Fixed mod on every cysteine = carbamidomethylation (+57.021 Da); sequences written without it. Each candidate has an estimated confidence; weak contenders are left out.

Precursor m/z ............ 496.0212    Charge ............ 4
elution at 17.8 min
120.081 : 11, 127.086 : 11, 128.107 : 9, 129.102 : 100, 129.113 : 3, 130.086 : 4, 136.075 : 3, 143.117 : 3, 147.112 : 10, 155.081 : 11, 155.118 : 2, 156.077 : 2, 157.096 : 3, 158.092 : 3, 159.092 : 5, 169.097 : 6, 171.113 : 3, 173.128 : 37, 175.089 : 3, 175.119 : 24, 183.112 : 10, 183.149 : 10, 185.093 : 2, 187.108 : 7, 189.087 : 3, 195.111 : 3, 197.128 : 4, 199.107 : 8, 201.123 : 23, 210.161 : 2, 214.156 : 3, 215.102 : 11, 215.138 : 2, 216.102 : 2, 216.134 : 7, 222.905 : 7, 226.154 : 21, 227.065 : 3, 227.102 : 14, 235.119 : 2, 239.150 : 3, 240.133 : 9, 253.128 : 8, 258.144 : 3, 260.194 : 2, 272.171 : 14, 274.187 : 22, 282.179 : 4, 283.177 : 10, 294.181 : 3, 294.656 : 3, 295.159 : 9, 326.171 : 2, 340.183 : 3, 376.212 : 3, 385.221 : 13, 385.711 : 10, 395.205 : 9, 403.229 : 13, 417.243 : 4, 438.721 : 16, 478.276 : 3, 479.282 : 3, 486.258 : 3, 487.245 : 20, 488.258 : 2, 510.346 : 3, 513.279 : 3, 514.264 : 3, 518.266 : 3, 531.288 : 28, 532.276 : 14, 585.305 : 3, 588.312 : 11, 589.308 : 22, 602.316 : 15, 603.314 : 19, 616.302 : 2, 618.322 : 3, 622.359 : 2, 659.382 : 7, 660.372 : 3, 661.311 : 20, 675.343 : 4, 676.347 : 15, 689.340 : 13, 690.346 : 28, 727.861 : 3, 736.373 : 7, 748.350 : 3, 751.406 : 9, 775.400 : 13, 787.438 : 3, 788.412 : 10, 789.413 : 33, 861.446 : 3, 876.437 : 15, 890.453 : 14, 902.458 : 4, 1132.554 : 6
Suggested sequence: KVGPKPELTEDQKQEVR (0.99)
PTMs: none
Formula: C85H145N25O29
Precursor mass error: -4.2 ppm
Explained intensity: 22%
Protein match: Centrin-1 (Cetn1, P41209)
Protein's organism: Mus musculus
Observed mass: 1980.056 Da
Order taken from the database: G3-K5, P6-L8, T9-E10
Peak annotations: 531.288: y4 | 175.119: y1 | 589.308: b11-NH3++ | 274.187: y2 | 403.229: y3 | 385.221: y3-H2O | 385.711: y6-NH3++ | 183.112: b4-NH3++ | 283.177: internal GPK | 736.373: y12++ | 659.382: y5 | 1132.554: y9 | 902.458: y7 | 585.305: y15+++ | 618.322: y16+++ | 514.264: y4-NH3 | 727.861: y12-NH3++ | 129.113: immonium R | 513.279: y4-H2O | 158.092: y1-NH3 | 787.438: y6 | 210.161: b2-H2O

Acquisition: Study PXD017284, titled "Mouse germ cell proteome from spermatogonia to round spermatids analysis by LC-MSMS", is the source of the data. The sample was taken from Mus musculus. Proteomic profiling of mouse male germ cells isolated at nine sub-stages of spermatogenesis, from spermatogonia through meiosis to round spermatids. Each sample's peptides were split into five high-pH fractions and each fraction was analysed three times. Enzyme used for proteolysis: trypsin. Tandem mass spectra were obtained on Q Exactive HF by means of HCD fragmentation.